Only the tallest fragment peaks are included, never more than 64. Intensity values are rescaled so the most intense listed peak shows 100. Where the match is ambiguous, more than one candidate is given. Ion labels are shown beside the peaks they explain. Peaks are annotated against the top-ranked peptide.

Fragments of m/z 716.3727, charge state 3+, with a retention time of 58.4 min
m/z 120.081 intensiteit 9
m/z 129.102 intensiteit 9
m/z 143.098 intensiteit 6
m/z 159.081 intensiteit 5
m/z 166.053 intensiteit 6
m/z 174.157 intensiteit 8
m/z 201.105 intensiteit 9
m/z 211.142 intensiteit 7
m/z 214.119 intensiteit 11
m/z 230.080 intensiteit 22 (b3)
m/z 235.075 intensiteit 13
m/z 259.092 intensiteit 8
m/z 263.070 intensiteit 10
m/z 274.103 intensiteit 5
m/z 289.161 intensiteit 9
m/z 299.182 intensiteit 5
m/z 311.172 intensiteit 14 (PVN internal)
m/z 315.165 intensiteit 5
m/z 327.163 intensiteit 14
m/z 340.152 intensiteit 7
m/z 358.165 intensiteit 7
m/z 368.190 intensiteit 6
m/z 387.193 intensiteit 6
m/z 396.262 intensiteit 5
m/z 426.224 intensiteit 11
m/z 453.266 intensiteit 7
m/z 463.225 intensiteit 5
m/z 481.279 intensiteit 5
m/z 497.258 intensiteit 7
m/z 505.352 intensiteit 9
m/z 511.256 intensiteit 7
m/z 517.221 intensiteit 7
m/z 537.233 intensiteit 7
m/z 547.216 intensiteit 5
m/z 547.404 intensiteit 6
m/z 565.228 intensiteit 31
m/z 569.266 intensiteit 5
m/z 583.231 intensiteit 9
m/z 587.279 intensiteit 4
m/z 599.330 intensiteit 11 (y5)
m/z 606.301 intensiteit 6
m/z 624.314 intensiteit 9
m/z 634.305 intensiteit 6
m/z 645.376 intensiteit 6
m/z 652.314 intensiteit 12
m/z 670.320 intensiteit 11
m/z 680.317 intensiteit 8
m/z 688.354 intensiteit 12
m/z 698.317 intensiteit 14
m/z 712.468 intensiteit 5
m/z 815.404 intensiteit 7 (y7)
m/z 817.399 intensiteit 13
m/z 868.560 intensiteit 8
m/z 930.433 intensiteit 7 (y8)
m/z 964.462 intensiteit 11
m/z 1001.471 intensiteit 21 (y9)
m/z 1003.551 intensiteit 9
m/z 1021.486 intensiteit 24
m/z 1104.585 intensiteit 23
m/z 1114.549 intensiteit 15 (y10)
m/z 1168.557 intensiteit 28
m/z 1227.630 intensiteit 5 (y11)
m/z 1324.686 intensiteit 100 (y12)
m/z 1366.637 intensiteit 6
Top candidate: DGGLGPVNIPLIADTN(+0.98)HSLSR (90%)
PTMs: deamidation on N16
Formula: C92H151N27O32
Intensity explained: 29%
Bonds covered: 8 of 20
Residues whose order the peaks leave open: D1-G3, L4-I9, T15-N16, H17-R21

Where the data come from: Digestion enzyme: trypsin.